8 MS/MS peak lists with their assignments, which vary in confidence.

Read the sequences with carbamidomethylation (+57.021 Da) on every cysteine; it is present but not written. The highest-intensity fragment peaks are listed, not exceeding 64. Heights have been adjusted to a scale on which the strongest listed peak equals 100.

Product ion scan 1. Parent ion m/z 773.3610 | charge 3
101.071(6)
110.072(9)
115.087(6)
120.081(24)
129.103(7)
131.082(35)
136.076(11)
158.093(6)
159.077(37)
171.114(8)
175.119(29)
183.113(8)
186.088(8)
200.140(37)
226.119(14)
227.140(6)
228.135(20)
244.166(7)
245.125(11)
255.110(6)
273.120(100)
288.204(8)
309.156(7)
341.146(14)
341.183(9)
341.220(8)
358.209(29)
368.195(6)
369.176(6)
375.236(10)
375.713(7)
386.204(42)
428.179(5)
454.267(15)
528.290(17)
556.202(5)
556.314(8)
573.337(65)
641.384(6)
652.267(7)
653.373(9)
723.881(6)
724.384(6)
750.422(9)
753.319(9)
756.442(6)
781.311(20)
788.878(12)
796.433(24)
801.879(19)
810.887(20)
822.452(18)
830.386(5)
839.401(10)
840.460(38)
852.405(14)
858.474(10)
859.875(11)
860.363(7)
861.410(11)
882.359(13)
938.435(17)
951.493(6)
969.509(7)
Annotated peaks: {"175.119": "y(1) +R", "288.204": "y(2) +L", "375.236": "y(3) +S", "573.337": "y(5) +PT", "938.435": "y(8) +PTS(+79.97)", "859.875": "y(15)++", "159.077": "b(2) +SA", "273.120": "b(3) +N", "386.204": "b(4) +L", "158.093": "y(1)-NH3", "358.209": "y(3)-NH3", "556.314": "y(5)-NH3", "840.460": "y(8)-H3PO4", "969.509": "y(9)-H3PO4", "810.887": "y(15)-H3PO4++", "861.410": "y(16)-H3PO4++", "255.110": "b(3)-H2O", "368.195": "b(4)-H2O", "369.176": "b(4)-NH3", "131.082": "a(2)", "245.125": "a(3)", "186.088": "internal-AN", "200.140": "internal-NL-CO", "226.119": "internal-PQ", "228.135": "internal-NL", "341.146": "internal-PQD", "341.220": "internal-NLI", "428.179": "internal-PQDS", "652.267": "internal-PQDSSH", "101.071": "imm Q", "110.072": "imm H"}
Candidates:
1. SANLITPQDSSHEPTS(+79.97)PTSLR (probable)
2. SANLITPQDSSHEPT(+79.97)SPTSLR (outside chance)
Positional isomers that this scan does not fully resolve.
Formula: C93H153N28O39P
Organism: Neurospora crassa

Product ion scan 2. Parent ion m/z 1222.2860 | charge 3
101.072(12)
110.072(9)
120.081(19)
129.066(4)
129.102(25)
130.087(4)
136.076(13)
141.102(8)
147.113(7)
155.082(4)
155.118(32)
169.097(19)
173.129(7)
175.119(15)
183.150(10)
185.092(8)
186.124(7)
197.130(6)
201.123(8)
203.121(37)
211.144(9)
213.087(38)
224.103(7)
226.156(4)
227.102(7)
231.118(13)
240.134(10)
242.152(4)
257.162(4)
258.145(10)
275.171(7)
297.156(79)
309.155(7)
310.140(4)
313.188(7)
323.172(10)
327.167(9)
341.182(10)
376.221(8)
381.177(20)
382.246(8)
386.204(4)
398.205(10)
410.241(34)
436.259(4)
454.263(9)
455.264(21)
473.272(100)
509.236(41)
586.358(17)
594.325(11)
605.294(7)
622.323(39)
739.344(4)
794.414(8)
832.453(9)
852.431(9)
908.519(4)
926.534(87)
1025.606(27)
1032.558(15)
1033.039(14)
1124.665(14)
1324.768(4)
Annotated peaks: {"147.113": "y(1) +K", "275.171": "y(2) +Q", "376.221": "y(3) +T", "473.272": "y(4) +P", "586.358": "y(5) +L", "926.534": "y(9)", "1025.606": "y(10) +V", "1124.665": "y(11) +V", "1324.768": "y(13) +SL", "231.118": "b(2) +VM", "739.344": "b(7)", "852.431": "b(8) +I", "129.102": "y(1)-H2O", "130.087": "y(1)-NH3", "257.162": "y(2)-H2O", "258.145": "y(2)-NH3", "455.264": "y(4)-H2O", "908.519": "y(9)-H2O", "203.121": "a(2)", "297.156": "internal-PAQ", "309.155": "internal-PTQ-H2O", "310.140": "internal-PDP", "313.188": "internal-AQI", "327.167": "internal-PTQ", "341.182": "internal-VPGS", "381.177": "internal-PDPA", "410.241": "internal-PAQI", "509.236": "internal-PDPAQ", "622.323": "internal-PDPAQI", "101.072": "imm Q"}
Candidates:
1. VMPDPAQIPLPESS(+79.97)PSKDEELSLVVPGSVLPTQK (uncertain)
2. VMPDPAQIPLPESSPSKDEELS(+79.97)LVVPGSVLPTQK (outside chance)
3. VMPDPAQIPLPESSPS(+79.97)KDEELSLVVPGSVLPTQK (outside chance)
4. VMPDPAQIPLPES(+79.97)SPSKDEELSLVVPGSVLPTQK (outside chance)
Positional isomers that this scan does not fully resolve.
Organism: Neurospora crassa

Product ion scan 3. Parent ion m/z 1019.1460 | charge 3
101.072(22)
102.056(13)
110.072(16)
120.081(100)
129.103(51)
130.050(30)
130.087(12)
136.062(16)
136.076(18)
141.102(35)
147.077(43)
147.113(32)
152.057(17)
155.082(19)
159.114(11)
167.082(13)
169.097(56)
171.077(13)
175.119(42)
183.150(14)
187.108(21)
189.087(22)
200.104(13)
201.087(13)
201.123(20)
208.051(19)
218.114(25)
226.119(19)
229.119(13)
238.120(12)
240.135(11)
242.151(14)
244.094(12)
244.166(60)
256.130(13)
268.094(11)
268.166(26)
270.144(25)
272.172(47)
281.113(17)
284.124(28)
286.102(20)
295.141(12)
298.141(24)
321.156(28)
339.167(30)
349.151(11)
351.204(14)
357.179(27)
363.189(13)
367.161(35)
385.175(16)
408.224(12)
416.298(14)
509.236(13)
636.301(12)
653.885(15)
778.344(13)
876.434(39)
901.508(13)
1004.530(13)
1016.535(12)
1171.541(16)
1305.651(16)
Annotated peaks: {"147.113": "y(1) +K", "363.189": "y(3) +TD", "876.434": "y(8)", "1004.530": "y(9) +K", "1305.651": "y(12) +SDV", "129.103": "y(1)-H2O", "130.087": "y(1)-NH3", "286.102": "b(3)-H2O", "385.175": "b(4)-H2O", "102.056": "a(1)", "189.087": "a(2)", "101.072": "imm Q"}
Candidates:
1. ESSVEPAVQATEDLT(+79.97)ISDVKPSTEVTDK (outside chance)
2. ESS(+79.97)VEPAVQATEDLTISDVKPSTEVTDK (outside chance)
3. ES(+79.97)SVEPAVQATEDLTISDVKPSTEVTDK (outside chance)
4. ESSVEPAVQAT(+79.97)EDLTISDVKPSTEVTDK (outside chance)
Positional isomers that this scan does not fully resolve.

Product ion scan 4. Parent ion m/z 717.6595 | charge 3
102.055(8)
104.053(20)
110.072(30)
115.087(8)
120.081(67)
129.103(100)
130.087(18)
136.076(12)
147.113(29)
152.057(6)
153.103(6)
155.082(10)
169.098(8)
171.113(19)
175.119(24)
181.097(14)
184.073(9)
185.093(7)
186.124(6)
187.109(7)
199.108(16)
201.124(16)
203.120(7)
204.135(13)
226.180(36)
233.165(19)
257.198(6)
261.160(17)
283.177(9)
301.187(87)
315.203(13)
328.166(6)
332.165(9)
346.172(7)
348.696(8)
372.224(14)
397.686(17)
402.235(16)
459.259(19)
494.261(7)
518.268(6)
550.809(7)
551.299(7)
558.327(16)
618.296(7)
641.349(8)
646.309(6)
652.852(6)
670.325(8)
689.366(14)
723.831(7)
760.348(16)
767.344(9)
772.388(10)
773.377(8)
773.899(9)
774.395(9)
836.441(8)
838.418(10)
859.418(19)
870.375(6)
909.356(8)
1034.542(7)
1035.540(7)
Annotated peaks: {"147.113": "y(1) +K", "315.203": "y(3) +PA", "402.235": "y(4) +S", "646.309": "y(6) +ED", "760.348": "y(7) +N", "859.418": "y(8) +V", "494.261": "y(9)++ +K", "129.103": "y(1)-H2O", "130.087": "y(1)-NH3", "201.124": "y(2)-NH3", "102.055": "imm E", "110.072": "imm H"}
Candidates:
1. TS(+79.97)GEHSKEDIKVNEDSPAK (uncertain)
2. TSGEHS(+79.97)KEDIKVNEDSPAK (outside chance)
3. T(+79.97)SGEHSKEDIKVNEDSPAK (outside chance)
Positional isomers that this scan does not fully resolve.
Organism: Neurospora crassa

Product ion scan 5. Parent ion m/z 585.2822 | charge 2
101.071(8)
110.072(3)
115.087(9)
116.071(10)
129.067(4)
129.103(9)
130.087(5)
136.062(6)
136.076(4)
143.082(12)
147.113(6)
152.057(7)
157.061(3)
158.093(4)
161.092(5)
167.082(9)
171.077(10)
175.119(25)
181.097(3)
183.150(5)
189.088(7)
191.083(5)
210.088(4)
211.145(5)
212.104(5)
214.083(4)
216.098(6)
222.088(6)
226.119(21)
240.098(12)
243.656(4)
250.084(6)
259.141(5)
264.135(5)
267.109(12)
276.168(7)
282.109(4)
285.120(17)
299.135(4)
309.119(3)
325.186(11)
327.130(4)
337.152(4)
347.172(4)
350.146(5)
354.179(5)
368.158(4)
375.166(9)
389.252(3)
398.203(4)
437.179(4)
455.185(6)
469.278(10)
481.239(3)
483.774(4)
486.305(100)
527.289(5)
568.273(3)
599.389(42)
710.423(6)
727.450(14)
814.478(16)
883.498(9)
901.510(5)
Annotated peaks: {"175.119": "y(1) +R", "276.168": "y(2) +T", "389.252": "y(3) +I", "486.305": "y(4) +P", "599.389": "y(5) +L", "727.450": "y(6) +Q", "814.478": "y(7) +S", "901.510": "y(8) +S", "158.093": "y(1)-NH3", "259.141": "y(2)-NH3", "469.278": "y(4)-NH3", "710.423": "y(6)-NH3", "883.498": "y(8)-H2O", "171.077": "b(2)-H3PO4", "183.150": "internal-LP-CO", "211.145": "internal-LP", "216.098": "internal-SQ", "101.071": "imm Q"}
Candidates:
1. ST(+79.97)SSQLPITR (uncertain)
2. S(+79.97)TSSQLPITR (outside chance)
3. STS(+79.97)SQLPITR (outside chance)
Positional isomers that this scan does not fully resolve.
Organism: Neurospora crassa

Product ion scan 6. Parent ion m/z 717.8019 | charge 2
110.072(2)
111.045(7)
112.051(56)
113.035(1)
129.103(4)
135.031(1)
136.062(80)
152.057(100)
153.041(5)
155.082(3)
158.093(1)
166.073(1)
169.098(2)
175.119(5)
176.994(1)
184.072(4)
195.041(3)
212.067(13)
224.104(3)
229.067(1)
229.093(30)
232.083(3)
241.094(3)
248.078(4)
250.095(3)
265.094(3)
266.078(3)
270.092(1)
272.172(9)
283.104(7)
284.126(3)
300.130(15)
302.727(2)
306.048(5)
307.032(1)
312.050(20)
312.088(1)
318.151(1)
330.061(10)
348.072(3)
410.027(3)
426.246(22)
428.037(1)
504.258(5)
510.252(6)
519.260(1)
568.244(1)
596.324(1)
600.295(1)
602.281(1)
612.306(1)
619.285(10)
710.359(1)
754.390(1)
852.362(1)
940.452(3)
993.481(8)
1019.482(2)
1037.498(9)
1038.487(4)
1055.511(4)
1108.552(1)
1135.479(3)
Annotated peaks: {"175.119": "y(1) +R", "272.172": "y(2) +P", "426.246": "y(4) +PG", "852.362": "y(8)", "1135.479": "y(11) +PGE", "568.244": "y(11)++", "229.093": "b(2) +NN", "300.130": "b(3) +A", "158.093": "y(1)-NH3", "754.390": "y(8)-H3PO4", "940.452": "y(10)-H3PO4", "1037.498": "y(11)-H3PO4", "519.260": "y(11)-H3PO4++", "212.067": "b(2)-NH3", "283.104": "b(3)-NH3", "284.126": "internal-PGE"}
Candidates:
1. NNAPGEGTTS(+79.97)PGPR (favoured)
2. NNAPGEGTT(+79.97)SPGPR (outside chance)
Positional isomers that this scan does not fully resolve.
Organism: Neurospora crassa

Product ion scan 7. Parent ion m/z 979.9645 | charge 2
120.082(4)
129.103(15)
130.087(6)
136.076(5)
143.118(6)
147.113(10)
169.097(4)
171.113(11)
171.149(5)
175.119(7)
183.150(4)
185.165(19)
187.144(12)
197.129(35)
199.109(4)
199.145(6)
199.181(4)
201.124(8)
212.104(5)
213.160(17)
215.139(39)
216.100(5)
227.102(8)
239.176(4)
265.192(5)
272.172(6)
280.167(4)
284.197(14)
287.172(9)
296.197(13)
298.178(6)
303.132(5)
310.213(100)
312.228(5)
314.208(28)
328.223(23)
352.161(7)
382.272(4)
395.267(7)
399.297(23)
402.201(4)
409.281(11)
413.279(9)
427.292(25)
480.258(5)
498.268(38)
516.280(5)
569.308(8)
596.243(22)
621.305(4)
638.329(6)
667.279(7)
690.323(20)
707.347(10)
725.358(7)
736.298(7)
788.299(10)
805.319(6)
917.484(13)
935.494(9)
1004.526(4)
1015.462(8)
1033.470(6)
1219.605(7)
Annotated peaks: {"147.113": "y(1) +K", "596.243": "y(5)", "667.279": "y(6) +A", "215.139": "b(2) +LT", "328.223": "b(3) +L", "427.292": "b(4) +V", "129.103": "y(1)-H2O", "130.087": "y(1)-NH3", "201.124": "y(2)-NH3", "287.172": "y(3)-H3PO4", "498.268": "y(5)-H3PO4", "569.308": "y(6)-H3PO4", "736.298": "y(7)-H3PO4", "1033.470": "y(10)-H3PO4", "197.129": "b(2)-H2O", "310.213": "b(3)-H2O", "409.281": "b(4)-H2O", "187.144": "a(2)", "399.297": "a(4)", "169.097": "internal-AP", "171.149": "internal-VV-CO", "185.165": "internal-LV-CO", "199.145": "internal-VV", "212.104": "internal-PN", "213.160": "internal-LV", "216.100": "internal-TN", "280.167": "internal-SPL-H2O", "296.197": "internal-TLV-H2O", "298.178": "internal-SPL", "303.132": "internal-TNS", "312.228": "internal-LVV", "314.208": "internal-TLV", "402.201": "internal-VTNS", "413.279": "internal-TLVV"}
Candidates:
1. LTLVVTNSPLSS(+79.97)APNS(+79.97)AK (uncertain)
2. LTLVVTNS(+79.97)PLSSAPNS(+79.97)AK (uncertain)
3. LTLVVTNSPLS(+79.97)SAPNS(+79.97)AK (outside chance)
Positional isomers that this scan does not fully resolve.
Organism: Neurospora crassa

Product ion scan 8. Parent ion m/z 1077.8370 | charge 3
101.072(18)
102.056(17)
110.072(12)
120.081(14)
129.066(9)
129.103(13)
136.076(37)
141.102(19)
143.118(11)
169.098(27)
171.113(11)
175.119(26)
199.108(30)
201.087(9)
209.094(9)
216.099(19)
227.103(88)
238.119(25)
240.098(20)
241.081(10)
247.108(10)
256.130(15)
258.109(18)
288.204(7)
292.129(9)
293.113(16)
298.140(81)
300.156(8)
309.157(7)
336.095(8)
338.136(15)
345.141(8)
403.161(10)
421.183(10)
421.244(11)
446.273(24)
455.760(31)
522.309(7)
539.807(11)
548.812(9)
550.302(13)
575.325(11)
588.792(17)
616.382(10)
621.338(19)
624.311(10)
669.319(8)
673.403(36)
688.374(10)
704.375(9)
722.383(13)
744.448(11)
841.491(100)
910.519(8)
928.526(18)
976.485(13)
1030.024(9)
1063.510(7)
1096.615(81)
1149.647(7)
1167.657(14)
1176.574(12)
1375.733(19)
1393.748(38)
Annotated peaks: {"175.119": "y(1) +R", "288.204": "y(2) +L", "446.273": "y(4) +SA", "616.382": "y(6) +GI", "673.403": "y(7) +G", "744.448": "y(8) +A", "841.491": "y(9) +P", "421.244": "y(9)++", "928.526": "y(10) +S", "1096.615": "y(12) +PA", "548.812": "y(12)++", "1167.657": "y(13) +A", "1393.748": "y(15) +PE", "171.113": "b(2) +GL", "300.156": "b(3) +E", "550.302": "b(5) +LH", "621.338": "b(6) +A", "722.383": "b(7) +T", "910.519": "y(10)-H2O", "455.760": "y(10)-H2O++", "539.807": "y(12)-H2O++", "1149.647": "y(13)-H2O", "575.325": "y(13)-H2O++", "1375.733": "y(15)-H2O", "688.374": "y(15)-H2O++", "704.375": "b(7)-H2O", "976.485": "b(11)-H3PO4", "1063.510": "b(12)-H3PO4", "143.118": "a(2)", "522.309": "a(5)", "129.066": "internal-AG", "141.102": "internal-AP-CO", "169.098": "internal-AP", "199.108": "internal-EP-CO", "201.087": "internal-EA", "209.094": "internal-EP-H2O", "216.099": "internal-SQ", "227.103": "internal-EP", "238.119": "internal-PAS-H2O", "240.098": "internal-QE-H2O", "256.130": "internal-PAS", "258.109": "internal-QE", "292.129": "internal-QY", "293.113": "internal-YE", "298.140": "internal-PEA", "345.141": "internal-SQE", "101.072": "imm Q", "102.056": "imm E", "110.072": "imm H", "136.076": "imm Y"}
Candidates:
1. GLELHATGGS(+79.97)ASQEQYEPEAPASPAGGISALR (uncertain)
2. GLELHATGGSAS(+79.97)QEQYEPEAPASPAGGISALR (outside chance)
3. GLELHATGGSASQEQY(+79.97)EPEAPASPAGGISALR (outside chance)
Positional isomers that this scan does not fully resolve.
Organism: Neurospora crassa

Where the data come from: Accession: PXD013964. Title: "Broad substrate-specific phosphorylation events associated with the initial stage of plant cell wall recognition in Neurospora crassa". Organism of origin: Neurospora crassa. Digested with trypsin. The measurements were made on Q Exactive.